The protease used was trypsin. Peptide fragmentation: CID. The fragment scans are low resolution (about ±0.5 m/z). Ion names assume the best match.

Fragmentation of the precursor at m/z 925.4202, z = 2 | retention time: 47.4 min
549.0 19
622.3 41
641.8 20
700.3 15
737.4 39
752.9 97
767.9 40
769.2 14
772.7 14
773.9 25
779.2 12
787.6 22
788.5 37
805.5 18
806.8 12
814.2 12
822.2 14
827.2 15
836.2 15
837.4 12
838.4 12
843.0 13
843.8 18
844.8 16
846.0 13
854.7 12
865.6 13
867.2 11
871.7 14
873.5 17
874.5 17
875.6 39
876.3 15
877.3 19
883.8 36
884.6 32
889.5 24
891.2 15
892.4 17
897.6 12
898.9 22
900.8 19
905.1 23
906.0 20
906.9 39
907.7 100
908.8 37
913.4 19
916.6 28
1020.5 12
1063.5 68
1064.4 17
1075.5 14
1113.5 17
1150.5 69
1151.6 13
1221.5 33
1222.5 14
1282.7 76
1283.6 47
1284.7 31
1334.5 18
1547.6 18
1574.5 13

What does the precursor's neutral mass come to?
A neutral mass of 1848.826 Da follows from (m/z − 1.00728) × 2.

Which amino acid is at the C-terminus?
Lysine, i.e. K.

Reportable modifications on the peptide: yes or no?
No, nothing to report.

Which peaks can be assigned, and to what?
622.3  y5
737.4  y6 +D
1063.5  y9 +PND
1150.5  y10 +S
1221.5  y11 +A
1334.5  y12 +L
767.9  y14^2 +AE
700.3  b6
1113.5  b10
1547.6  b14
916.6  prec-H2O^2
1064.4  y9+i
1151.6  y10+i
1222.5  y11+i

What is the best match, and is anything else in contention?
1. WEAELASPNDDGFDRK 0.99

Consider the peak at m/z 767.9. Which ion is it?
The peak at m/z 767.9 is the ion y14^2, which here means the last 14 residues (AELASPNDDGFDRK), charge 2+.

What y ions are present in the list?
y5, y6, y9, y10, y11, y12 and y14.

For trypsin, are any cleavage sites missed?
1 altogether: after R15.

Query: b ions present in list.
b6, b10 and b14.